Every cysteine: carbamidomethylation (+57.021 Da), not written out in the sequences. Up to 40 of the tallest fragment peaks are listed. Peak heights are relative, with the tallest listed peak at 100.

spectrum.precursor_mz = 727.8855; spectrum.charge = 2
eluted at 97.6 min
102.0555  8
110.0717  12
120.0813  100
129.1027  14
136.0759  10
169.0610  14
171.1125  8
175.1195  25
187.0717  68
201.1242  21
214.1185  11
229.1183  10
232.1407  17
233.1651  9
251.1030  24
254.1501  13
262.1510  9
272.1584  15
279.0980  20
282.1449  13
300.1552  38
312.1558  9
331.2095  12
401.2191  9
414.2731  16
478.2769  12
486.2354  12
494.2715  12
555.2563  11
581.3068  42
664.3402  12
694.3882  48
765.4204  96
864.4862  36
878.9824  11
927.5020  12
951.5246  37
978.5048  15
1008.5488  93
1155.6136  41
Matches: {"EGLFGSVALSYVGR": "99%"}
Mods: none | Elemental formula: C66H103N17O20 | Calculated monoisotopic mass: 1453.7565 Da | Precursor error: -0.1 ppm | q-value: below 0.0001 | Protein's organism: Paracoccus denitrificans | Precursor neutral mass: 1453.756 Da
Assigned peaks: 175.1195 y1, 232.1407 y2, 331.2095 y3, 494.2715 y4, 581.3068 y5, 694.3882 y6, 765.4204 y7, 864.4862 y8, 951.5246 y9, 1008.5488 y10, 1155.6136 y11, 187.0717 b2, 300.1552 b3, 169.0610 b2-H2O, 282.1449 b3-H2O, 486.2354 b5-H2O, 102.0555 a1, 272.1584 a3, 171.1125 int. GL, 201.1242 int. LS, 251.1030 int. SY, 120.0813 immonium F, 136.0759 immonium Y

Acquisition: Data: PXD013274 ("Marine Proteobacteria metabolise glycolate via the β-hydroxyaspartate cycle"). The biological source of the sample is Paracoccus denitrificans PD1222. The study asks how marine Proteobacteria assimilate glyoxylate derived from glycolate, and proposes the β-hydroxyaspartate cycle. The proteome of Paracoccus denitrificans grown on glycolate was compared with growth on succinate, with four replicate cultures per carbon source. Sample details: strain: PD1222; material: cells; time: mid-exponential phase; extract: SDS lysate, tryptic peptides (SP3). Proteins were subjected to digestion with trypsin. Which instrument? Q Exactive.